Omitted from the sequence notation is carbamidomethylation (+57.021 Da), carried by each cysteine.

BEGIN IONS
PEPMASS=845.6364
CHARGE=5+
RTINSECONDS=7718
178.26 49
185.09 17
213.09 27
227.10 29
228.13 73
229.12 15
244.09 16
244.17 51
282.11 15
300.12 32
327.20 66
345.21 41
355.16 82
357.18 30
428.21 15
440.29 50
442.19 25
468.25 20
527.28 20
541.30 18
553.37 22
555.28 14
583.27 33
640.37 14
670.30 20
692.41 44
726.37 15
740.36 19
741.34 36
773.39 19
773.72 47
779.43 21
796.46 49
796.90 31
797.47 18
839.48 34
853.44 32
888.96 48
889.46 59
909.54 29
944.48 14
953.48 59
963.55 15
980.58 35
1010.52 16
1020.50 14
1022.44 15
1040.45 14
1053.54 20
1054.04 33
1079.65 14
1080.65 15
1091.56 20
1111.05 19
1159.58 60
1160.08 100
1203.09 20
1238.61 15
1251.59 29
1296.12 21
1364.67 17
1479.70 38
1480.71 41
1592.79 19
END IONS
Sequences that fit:
1. LNVIIDQLAVSPEQIDASPDSLEALIDLCHDFPHLTPK: 0.99
Modified residues: only the fixed ones
Theoretical neutral mass: 4223.1460 Da
Error: -0.1 ppm
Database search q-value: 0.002
Protein match: Condensin complex subunit 1 (YCS4, Q06156)
Peak identities: 1160.08 y20++ iso1; 355.16 int(PEQ); 228.13 b2; 327.20 b3; 1159.58 y20++; 889.46 y15++ iso1; 953.48 y16++; 244.17 y2; 440.29 b4; 796.46 b7; 888.96 y15++; 773.72 y20+++ iso1; 692.41 y6; 1480.71 y12 iso1; 345.21 y3; 1479.70 y12; 980.58 b9; 839.48 y7; 1054.04 y18++ iso1; 583.27 int(PEQID); 853.44 y14++; 300.12 int(SPD); 796.90 y13++; 357.18 int(IDQ); 909.54 b8; 1251.59 y10; 227.10 int(PE); 213.09 int(PD); 442.19 int(SPEQ); 553.37 b5; 779.43 b7-NH3; 1296.12 y23++; 1091.56 y9; 1203.09 y21++; 468.25 int(PEQI); 1053.54 y18++; 1111.05 y19++; 1592.79 y13; 773.39 y20+++; 740.36 y12++; 1364.67 y11; 185.09 int(SP); 244.09 int(DQ); 1238.61 y22++; 963.55 b9-NH3; 428.21 int(DQLA); 1080.65 b10 iso1; 282.11 int(SPD-H2O); 229.12 int(ID); 1079.65 b10; 944.48 y16-H2O++

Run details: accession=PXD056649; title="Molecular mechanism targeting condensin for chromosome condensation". The sample derives from Saccharomyces cerevisiae. Experimental condition: material: recombinant full-length Sgo1 with condensin holo-complex; treatment: BS3 crosslinking; extract: gel band, GluC then trypsin digest. Protease for the digest: trypsin. MS used: Orbitrap Fusion Lumos.